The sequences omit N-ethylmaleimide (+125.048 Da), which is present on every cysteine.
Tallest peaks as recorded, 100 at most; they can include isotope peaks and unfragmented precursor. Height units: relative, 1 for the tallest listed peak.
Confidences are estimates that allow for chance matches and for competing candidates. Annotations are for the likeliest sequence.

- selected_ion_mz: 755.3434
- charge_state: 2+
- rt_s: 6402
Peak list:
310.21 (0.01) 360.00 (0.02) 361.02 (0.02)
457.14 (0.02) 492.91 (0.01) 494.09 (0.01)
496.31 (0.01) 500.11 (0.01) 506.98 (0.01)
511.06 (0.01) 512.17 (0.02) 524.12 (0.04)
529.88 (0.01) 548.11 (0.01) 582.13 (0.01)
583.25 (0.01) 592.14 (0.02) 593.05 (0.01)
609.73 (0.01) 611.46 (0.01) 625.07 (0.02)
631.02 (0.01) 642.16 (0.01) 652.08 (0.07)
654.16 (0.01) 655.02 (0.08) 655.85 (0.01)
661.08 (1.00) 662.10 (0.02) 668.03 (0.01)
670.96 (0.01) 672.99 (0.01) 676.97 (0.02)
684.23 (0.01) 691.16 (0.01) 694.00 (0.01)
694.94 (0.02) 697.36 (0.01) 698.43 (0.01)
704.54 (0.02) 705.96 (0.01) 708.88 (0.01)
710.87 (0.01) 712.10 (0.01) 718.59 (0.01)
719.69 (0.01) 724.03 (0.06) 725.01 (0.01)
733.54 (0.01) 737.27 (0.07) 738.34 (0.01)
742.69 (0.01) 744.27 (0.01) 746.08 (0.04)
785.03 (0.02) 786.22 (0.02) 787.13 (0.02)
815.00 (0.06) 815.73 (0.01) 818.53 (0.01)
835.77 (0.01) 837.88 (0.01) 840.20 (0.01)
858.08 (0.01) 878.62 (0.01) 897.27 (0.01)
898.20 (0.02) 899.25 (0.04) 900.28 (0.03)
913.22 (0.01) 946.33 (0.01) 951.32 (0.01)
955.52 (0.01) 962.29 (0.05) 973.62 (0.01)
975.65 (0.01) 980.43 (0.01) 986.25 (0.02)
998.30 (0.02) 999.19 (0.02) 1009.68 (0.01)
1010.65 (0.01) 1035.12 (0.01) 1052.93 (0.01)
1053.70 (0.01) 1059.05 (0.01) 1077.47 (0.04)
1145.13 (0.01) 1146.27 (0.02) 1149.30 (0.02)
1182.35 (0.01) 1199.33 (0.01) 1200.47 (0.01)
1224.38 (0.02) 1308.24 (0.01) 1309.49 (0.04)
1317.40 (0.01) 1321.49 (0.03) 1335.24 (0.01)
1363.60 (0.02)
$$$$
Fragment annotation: 361.02 = y2 +WR; 524.12 = y3 +Y; 652.08 = y4 +Q; 962.29 = y6 +FY; 1077.47 = y7 +D; 1321.49 = y9 +PF; 661.08 = y9^2; 704.54 = y10^2 +S; 694.94 = b6; 746.08 = parent-H2O^2
Sequences that fit: {"TSPFDFYQYWR": "99%"}
Theoretical neutral mass: 1508.6725 Da | Explained intensity: 52% | Neutral mass: 1508.672 Da

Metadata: Proteolysis was carried out with trypsin. Instrument: Orbitrap Fusion Lumos (fragmentation by CID). The fragment scans are low resolution (about ±0.5 m/z).